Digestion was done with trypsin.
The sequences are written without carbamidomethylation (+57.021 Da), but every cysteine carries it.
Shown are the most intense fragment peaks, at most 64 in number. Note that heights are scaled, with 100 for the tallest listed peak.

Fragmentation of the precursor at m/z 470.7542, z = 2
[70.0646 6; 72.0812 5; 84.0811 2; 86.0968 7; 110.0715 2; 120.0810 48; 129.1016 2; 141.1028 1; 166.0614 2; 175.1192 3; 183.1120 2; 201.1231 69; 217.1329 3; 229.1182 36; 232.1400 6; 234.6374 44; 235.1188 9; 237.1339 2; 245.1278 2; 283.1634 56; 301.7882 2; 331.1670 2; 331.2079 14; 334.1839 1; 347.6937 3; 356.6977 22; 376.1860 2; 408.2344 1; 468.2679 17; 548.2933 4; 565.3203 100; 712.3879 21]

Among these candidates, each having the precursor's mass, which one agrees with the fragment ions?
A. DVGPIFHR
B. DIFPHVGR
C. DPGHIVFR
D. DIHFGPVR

B
Compare the matched b and y ions: 1 for A, 11 for B, 1 for C and 4 for D.

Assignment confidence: 0.99
Peak labels:
| m/z | ion |
|---|---|
| 175.1192 | y1 |
| 232.1400 | y2 |
| 331.2079 | y3 |
| 468.2679 | y4 |
| 234.6374 | y4^2+ |
| 565.3203 | y5 |
| 283.1634 | y5^2+ |
| 712.3879 | y6 |
| 356.6977 | y6^2+ |
| 229.1182 | b2 |
| 376.1860 | b3 |
| 548.2933 | y5-NH3 |
| 201.1231 | a2 |
| 217.1329 | int(FP-CO) |
| 235.1188 | int(PH) |
| 237.1339 | int(HV) |
| 245.1278 | int(FP) |
| 70.0646 | imm P |
| 72.0812 | imm V |
| 86.0968 | imm L/I |
| 110.0715 | imm H |
| 120.0810 | imm F |